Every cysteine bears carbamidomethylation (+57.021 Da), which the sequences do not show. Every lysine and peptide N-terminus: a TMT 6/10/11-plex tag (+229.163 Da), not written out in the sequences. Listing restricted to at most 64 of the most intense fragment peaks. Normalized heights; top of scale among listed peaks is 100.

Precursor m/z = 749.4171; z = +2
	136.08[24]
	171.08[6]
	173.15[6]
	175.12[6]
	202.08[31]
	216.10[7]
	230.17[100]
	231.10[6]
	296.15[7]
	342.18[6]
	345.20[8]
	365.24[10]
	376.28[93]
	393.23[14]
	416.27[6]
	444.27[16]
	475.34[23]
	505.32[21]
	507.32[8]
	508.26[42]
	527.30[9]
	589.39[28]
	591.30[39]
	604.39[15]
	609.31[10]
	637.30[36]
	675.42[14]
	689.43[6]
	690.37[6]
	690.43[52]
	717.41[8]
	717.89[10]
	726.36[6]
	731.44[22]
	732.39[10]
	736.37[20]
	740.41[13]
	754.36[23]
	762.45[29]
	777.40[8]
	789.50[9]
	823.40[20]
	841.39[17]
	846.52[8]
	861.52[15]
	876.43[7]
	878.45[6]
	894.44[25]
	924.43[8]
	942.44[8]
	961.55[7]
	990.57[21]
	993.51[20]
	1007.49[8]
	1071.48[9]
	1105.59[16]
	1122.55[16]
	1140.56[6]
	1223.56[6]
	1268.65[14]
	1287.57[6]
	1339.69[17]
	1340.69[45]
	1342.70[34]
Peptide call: YN[Deamidated]EVSAVEK
Match confidence: almost certain
Other possibilities: none
Modified residues: deamidation on N2; Formula: C61[13C]8H110N12[15N]2O22; Calculated monoisotopic mass: 1496.8128 Da; Error: +4.6 ppm; Matched intensity: 50%; Bonds covered: 8 of 8; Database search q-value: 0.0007; Protein match: Transketolase (EU348_10100, A0A411DMD5); Stretches of unproven order: none
Peak assignments: 230.17 intact tag, 376.28 y(1), 508.26 b(2), 637.30 b(3), 762.45 y(5), 894.44 b(6), 136.08 imm(Y), 505.32 y(2), 990.57 y(7), 736.37 b(4), 993.51 b(7), 823.40 b(5), 1105.59 y(8), 1122.55 b(8), 604.39 y(3), 861.52 y(6), 393.23 b(1), 675.42 y(4), 740.41 parent-H2O^2+, 609.31 a(3), 365.24 a(1), 876.43 b(6)-H2O

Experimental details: The sample analysed here came from Chryseobacterium sp. P567. Digestion: trypsin. Instrument used: Orbitrap Exploris 480. Fragmentation used: HCD.